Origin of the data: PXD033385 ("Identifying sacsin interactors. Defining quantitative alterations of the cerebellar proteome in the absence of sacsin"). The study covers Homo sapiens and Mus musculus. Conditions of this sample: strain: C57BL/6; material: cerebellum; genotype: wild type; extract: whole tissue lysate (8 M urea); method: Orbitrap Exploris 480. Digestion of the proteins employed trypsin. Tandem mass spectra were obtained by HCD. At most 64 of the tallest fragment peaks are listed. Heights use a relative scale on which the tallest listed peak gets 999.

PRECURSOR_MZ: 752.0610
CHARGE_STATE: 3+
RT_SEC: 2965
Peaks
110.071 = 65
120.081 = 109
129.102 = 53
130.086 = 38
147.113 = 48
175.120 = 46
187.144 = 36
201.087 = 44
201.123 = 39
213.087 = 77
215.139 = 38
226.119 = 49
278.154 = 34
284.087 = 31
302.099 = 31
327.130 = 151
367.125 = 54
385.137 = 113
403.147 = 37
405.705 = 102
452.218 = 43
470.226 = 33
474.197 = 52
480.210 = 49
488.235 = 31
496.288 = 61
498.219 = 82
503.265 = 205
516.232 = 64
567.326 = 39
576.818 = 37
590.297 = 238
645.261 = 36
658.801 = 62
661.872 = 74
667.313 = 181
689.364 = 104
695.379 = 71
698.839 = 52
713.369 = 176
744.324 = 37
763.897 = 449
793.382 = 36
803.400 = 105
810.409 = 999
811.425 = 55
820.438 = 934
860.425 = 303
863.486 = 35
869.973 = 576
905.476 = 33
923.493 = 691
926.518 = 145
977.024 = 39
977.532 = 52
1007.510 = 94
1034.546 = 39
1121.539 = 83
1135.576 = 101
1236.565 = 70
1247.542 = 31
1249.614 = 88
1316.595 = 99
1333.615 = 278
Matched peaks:
175.12,y1 +R
576.82,y10++
661.87,y12++ +AV
713.37,y13++ +C
763.90,y14++ +T
820.44,y15++ +L
869.97,y16++ +V
926.52,y17++ +L
1034.55,y19++ +DT
302.10,b3 +EGD
403.15,b4 +T
516.23,b5 +L
863.49,y7-NH3
977.53,y8-NH3
284.09,b3-H2O
385.14,b4-H2O
498.22,b5-H2O
811.43,b8-H2O
488.24,a5
Hits:
1. EGDTLVLTCAVTGNPRPNQIR (confidence 0.99)
PTMs: none
Molecular formula: C94H160N30O32S
Monoisotopic mass: 2253.1536 Da
Precursor error: +3.4 ppm
Intensity explained: 36%
Bond coverage: 10 of 20
Observed mass: 2253.161 Da
Order not fixed by the main ion series: E1-G2, A10-V11, T12-I20